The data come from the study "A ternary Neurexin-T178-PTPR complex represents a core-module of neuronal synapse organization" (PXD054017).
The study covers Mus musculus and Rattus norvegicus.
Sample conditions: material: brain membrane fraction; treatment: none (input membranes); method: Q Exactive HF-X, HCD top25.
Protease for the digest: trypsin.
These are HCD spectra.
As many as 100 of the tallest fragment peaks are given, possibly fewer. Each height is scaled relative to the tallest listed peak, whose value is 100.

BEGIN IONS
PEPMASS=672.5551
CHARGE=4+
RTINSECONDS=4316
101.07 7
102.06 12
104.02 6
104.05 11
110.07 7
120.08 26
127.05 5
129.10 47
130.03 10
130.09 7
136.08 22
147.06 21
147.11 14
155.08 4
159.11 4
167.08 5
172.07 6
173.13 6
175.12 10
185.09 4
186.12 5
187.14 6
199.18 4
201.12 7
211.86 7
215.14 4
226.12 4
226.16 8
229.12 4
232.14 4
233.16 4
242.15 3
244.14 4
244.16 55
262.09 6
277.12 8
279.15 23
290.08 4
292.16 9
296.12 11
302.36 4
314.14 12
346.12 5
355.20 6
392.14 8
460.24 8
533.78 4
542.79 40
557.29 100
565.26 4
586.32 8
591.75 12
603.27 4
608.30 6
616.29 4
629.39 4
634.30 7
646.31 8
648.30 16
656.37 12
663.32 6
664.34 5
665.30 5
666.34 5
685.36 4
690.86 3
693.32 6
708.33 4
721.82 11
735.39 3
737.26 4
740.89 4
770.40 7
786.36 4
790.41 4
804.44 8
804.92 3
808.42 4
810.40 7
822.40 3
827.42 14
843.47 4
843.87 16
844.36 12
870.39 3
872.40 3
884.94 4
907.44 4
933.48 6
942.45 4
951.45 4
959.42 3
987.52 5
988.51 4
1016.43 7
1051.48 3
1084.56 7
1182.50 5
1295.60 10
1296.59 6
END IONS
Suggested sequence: YKDSAQKDDMIFEDC[Propionamide]GNVPSEPK
Posterior probability: 90%
Chemical formula: C114H175N29O42S2; Monoisotopic mass: 2686.1891 Da; Error: +0.8 ppm; Matched intensity: 64%; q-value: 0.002; Protein: Sodium/potassium-transporting ATPase subunit beta-1 (Atp1b1, P14094); Residues: 112-134; Organism: Mus musculus; Residues the ladder does not order: Y1-K2, D3-A5, K7-D9, S20-E21
Identified fragments: 101.07 -> imm Q | 102.06 -> imm E | 104.05 -> imm M | 120.08 -> imm F | 129.10 -> y1-H2O | 130.09 -> y1-NH3 | 136.08 -> imm Y | 147.11 -> y1 | 167.08 -> int. PS-H2O | 172.07 -> int. GN | 185.09 -> int. PS | 226.16 -> y2-H2O | 244.16 -> y2 | 262.09 -> int. DC[Propionamide]-CO | 277.12 -> int. FE | 279.15 -> y5++ | 290.08 -> int. DC[Propionamide] | 292.16 -> b2 | 296.12 -> int. PSE-H2O | 314.14 -> int. PSE | 346.12 -> int. C[Propionamide]GN | 355.20 -> y3-H2O | 392.14 -> int. FED | 460.24 -> y4 | 557.29 -> y5 | 565.26 -> b5 | 591.75 -> b10++ | 648.30 -> b11++ | 656.37 -> y6 | 693.32 -> b6 | 708.33 -> y18+++ | 721.82 -> b12++ | 770.40 -> y7 | 786.36 -> b13++ | 810.40 -> y8-NH3 | 827.42 -> y8 | 843.87 -> b14++ | 844.36 -> b14++ iso1 | 1016.43 -> b17++ | 1051.48 -> b9 | 1182.50 -> b10 | 1295.60 -> b11 | 1296.59 -> b11 iso1